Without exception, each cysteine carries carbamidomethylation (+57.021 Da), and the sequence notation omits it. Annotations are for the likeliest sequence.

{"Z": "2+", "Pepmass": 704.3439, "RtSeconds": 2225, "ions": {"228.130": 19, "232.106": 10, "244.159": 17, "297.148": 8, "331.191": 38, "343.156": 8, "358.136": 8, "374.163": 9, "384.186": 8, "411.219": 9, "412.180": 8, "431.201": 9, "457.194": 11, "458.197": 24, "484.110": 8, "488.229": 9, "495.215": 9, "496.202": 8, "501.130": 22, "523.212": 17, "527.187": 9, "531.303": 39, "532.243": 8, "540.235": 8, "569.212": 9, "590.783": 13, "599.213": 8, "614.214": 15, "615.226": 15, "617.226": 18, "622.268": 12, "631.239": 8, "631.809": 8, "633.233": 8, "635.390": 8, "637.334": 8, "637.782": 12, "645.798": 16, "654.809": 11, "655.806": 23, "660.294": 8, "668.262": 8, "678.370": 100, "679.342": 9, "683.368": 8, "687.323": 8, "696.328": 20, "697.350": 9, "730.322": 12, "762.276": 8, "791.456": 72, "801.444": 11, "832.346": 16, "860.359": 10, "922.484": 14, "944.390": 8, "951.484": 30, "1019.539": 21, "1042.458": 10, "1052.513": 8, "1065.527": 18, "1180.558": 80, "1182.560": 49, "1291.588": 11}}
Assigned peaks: 244.159 is y2 +PK | 331.191 is y3 +S | 531.303 is y5 +SI | 678.370 is y6 +F | 791.456 is y7 +L | 951.484 is y8 +C | 1065.527 is y9 +N | 1180.558 is y10 +D | 590.783 is y10++ | 654.809 is y11++ +Q | 228.130 is b2 +VQ | 343.156 is b3 +D | 457.194 is b4 +N | 617.226 is b5 +C | 730.322 is b6 +L | 1291.588 is y11-NH3 | 645.798 is y11-H2O++ | 599.213 is b5-H2O | 860.359 is b7-NH3
Match: VQDNCLFSISPK
Reliability: toss-up
Runners-up: VQDNCIFSISPK - toss-up
Measured neutral mass: 1406.673 Da

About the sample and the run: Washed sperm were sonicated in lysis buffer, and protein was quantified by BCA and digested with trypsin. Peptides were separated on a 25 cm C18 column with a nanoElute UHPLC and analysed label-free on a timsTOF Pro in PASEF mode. Sample details: organism: Macaca fascicularis; material: sperm. Enzyme: trypsin. The mass spectrometer used for acquisition was timsTOF Pro.